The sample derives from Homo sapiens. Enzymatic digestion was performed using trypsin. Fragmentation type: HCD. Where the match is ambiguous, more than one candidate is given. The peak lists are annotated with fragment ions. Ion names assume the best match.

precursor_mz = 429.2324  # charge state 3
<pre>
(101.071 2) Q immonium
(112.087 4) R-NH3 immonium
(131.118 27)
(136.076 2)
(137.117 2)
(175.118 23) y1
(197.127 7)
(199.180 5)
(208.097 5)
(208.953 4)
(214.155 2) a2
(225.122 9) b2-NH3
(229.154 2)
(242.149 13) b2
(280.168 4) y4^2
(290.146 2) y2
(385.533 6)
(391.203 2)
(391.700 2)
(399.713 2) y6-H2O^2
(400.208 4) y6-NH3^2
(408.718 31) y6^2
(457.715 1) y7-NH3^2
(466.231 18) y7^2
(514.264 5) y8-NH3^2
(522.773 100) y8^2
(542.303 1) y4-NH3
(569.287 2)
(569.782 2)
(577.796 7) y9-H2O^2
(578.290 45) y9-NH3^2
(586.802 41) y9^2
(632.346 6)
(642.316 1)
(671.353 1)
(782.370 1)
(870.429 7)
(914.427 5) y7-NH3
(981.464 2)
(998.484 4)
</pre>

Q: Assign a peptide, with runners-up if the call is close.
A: LQLDQERLDR
Chance of being right: 99%
Not ruled out: none close

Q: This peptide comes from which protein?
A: Actin-related protein 5 (ACTR5, Q9H9F9), residues 317 to 326.

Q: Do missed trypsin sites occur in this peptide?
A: 1, after R7.